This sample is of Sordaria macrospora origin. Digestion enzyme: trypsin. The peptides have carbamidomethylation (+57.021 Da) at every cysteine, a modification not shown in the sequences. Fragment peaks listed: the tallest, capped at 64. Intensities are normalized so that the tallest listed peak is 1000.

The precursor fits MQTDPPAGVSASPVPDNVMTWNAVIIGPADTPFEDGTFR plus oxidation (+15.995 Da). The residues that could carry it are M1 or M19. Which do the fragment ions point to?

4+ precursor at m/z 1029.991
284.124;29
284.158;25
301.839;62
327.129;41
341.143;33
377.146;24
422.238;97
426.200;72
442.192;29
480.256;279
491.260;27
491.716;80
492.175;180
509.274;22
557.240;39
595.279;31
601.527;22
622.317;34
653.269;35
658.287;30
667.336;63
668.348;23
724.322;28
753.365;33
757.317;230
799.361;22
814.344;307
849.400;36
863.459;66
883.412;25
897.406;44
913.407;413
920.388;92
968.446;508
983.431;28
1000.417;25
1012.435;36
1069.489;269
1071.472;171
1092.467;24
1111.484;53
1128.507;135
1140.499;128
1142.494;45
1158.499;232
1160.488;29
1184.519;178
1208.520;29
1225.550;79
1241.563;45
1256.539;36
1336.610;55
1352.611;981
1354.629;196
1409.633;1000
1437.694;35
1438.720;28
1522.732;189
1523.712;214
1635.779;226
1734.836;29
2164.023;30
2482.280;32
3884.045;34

The fragment evidence, b8 at 814.344, b9 at 913.407 and b12 at 1158.499, agrees with M1 but not with M19. Assigned site M1: M[+15.9949]QTDPPAGVSASPVPDNVMTWNAVIIGPADTPFEDGTFR.

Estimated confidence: 0.99
Marked peaks:
m/z 480.26: y4
m/z 595.28: y5 +D
m/z 724.32: y6 +E
m/z 968.45: y8 +PF
m/z 1069.49: y9 +T
m/z 1184.52: y10 +D
m/z 1352.61: y12 +PA
m/z 1409.63: y13 +G
m/z 1522.73: y14 +I
m/z 1635.78: y15 +I
m/z 1734.84: y16 +V
m/z 1523.71: y28^2
m/z 377.15: b3 +M[+15.9949]QT
m/z 492.18: b4 +D
m/z 757.32: b7 +PPA
m/z 814.34: b8 +G
m/z 913.41: b9 +V
m/z 1071.47: b11 +SA
m/z 1158.50: b12 +S
m/z 1354.63: b14 +PV
m/z 983.43: b10-NH3
m/z 1140.50: b12-H2O
m/z 1336.61: b14-H2O
m/z 284.12: int PAD
m/z 284.16: int SPV
m/z 327.13: int PDN
m/z 341.14: int GPAD
m/z 422.24: int PPAGV
m/z 426.20: int VPDN
m/z 442.19: int QTDP
m/z 509.27: int PPAGVS
m/z 557.24: int PDNVM
m/z 622.32: int PVPDNV
m/z 658.29: int PDNVMT